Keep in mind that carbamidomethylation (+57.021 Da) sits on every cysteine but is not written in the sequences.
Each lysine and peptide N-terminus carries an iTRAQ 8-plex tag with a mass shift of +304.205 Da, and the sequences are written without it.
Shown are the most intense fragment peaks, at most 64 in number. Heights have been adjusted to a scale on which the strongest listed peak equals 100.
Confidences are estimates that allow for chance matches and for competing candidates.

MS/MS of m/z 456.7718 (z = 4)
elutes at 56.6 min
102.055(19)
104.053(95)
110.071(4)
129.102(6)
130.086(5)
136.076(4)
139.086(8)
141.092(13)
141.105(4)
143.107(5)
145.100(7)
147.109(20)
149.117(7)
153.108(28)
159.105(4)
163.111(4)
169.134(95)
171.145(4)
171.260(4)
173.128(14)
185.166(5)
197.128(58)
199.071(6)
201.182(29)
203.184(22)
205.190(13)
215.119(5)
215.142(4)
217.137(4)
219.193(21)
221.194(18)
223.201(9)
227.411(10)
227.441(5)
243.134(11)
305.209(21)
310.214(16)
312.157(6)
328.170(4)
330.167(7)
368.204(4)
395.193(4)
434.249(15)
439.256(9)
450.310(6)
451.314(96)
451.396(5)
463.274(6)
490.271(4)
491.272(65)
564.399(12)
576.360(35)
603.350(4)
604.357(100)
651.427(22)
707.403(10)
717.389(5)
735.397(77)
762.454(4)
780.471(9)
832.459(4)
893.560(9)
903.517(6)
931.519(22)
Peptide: Q(deam)GLMPVLESLK - 0.99
Molecular formula: C68[13C]14H142N18[15N]2O23S
Calculated mass: 1823.0688 Da
Precursor mass error: -5.8 ppm
Explained intensity: 69%
Bond coverage: 10 of 10
Observed mass: 1823.058 Da
Residues the ladder does not order: none
Fragment assignments: 451.314 = y1 | 564.399 = y2 | 651.427 = y3 | 780.471 = y4 | 893.560 = y5 | 434.249 = b1 | 491.272 = b2 | 604.357 = b3 | 735.397 = b4 | 832.459 = b5 | 931.519 = b6 | 762.454 = y4-H2O | 717.389 = b4-H2O | 463.274 = a2 | 576.360 = a3 | 707.403 = a4 | 903.517 = a6 | 169.134 = PV-CO internal | 197.128 = PV internal | 243.134 = LE internal | 330.167 = LES internal | 102.055 = Imm-E | 104.053 = Imm-M | 305.209 = whole tag

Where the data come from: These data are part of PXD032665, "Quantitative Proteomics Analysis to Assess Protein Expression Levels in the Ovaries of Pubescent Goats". Sample from Capra hircus. Sample conditions: strain: Anhui white goat; material: ovary; itraq mix: prepubertal and pubertal ovaries. Digest: trypsin. Instrument used: Q Exactive HF.